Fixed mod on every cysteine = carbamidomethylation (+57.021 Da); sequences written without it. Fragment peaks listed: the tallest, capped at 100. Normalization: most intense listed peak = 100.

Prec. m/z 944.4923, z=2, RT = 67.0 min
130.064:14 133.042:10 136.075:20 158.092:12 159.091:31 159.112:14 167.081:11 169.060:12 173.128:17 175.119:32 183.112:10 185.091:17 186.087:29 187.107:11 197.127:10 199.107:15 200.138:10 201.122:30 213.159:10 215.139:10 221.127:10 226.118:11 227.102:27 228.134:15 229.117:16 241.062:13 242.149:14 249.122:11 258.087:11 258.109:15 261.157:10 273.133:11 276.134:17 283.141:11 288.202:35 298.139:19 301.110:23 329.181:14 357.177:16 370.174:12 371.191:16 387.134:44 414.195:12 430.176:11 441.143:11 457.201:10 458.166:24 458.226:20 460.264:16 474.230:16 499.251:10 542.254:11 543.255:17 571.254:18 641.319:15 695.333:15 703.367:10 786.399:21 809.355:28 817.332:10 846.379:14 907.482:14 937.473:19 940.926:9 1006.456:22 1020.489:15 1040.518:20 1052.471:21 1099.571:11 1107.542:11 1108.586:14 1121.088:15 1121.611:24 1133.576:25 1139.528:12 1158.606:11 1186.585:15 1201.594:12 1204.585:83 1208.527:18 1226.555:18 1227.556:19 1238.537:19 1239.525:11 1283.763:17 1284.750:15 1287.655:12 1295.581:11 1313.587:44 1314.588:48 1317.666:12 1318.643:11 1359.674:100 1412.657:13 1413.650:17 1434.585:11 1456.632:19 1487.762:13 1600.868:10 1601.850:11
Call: TVQELLPSSFGPEDLQK (prob. 90%)
Molecular formula: C84H134N20O29
Mass error: +4.0 ppm
Intensity explained: 14%
Protein's organism: Homo sapiens
Order not shown by the fragments: T1-V2, S9-F10, G11-K17
Identified fragments:
m/z 173.128: a2
m/z 183.112: b2-H2O
m/z 201.122: b2
m/z 329.181: b3
m/z 458.226: b4
m/z 786.399: y7
m/z 1020.489: y9
m/z 1107.542: y10
m/z 1186.585: y11-H2O
m/z 1204.585: y11
m/z 1317.666: y12

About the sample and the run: Organism of origin: Homo sapiens. Saliva from people presenting with symptoms suggestive of tuberculosis was profiled by label-free shotgun proteomics to find candidate diagnostic protein biomarkers. Eleven confirmed TB cases were age-matched with eleven patients with other respiratory diseases, and pooled TB and non-TB samples were also run. Digestion enzyme: trypsin. Recorded with HCD fragmentation (instrument: Q Exactive).